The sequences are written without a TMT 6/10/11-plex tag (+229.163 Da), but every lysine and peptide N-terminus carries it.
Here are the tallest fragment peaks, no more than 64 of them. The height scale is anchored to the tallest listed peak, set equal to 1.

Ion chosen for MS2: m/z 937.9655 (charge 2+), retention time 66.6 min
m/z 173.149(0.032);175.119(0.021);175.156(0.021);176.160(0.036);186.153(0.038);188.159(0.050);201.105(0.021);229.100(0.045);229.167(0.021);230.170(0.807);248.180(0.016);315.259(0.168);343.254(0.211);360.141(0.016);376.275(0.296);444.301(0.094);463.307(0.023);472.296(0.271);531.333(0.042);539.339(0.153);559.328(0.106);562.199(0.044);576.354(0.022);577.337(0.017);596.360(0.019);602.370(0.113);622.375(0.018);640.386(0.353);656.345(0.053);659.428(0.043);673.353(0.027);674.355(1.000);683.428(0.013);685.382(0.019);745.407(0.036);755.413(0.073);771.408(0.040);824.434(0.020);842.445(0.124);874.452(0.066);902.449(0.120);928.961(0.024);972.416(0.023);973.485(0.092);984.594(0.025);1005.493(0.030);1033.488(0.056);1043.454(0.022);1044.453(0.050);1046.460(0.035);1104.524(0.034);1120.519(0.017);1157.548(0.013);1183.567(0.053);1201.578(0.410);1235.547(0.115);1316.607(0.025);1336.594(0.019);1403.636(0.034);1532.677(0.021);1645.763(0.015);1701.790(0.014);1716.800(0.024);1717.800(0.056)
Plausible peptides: {"LESDPMMSDTYK": 0.99}
Modifications: only the fixed ones
Formula: C75[13C]8H133N15[15N]2O27S2
Backbone bonds with an ion: 11 of 11
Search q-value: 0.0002
Source protein: Fasciclin-1 (Fas1, P10674)
Location: 474-485
Peak labels:
376.28  y1
539.34  y2
640.39  y3
755.41  y4
842.45  y5
973.49  y6
1104.52  y7
1201.58  y8
1316.61  y9
1403.64  y10
1532.68  y11
343.25  b1
472.30  b2
559.33  b3
674.36  b4
771.41  b5
902.45  b6
1033.49  b7
1120.52  b8
1235.55  b9
1336.59  b10
622.38  y3-H2O
824.43  y5-H2O
1183.57  y8-H2O
656.35  b4-H2O
315.26  a1
444.30  a2
531.33  a3
874.45  a6
1005.49  a7
928.96  p-H2O 2+
201.11  int(PM-CO)
229.10  int(PM)
360.14  int(PMM)
562.20  int(PMMSD)
230.17  whole tag

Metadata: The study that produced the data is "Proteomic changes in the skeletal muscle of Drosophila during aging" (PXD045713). The sample was sourced from Drosophila melanogaster. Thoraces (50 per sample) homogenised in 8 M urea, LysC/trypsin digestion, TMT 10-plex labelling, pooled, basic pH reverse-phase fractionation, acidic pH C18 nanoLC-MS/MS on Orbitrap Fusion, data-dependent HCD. Experimental condition: run type: fraction series; strain: w1118; material: thorax (skeletal muscle), male; mixed conditions: age 1 week and 8 weeks; fraction: 9. Digestion protease: trypsin. The instrument in this experiment was Orbitrap Fusion; ions were fragmented by HCD.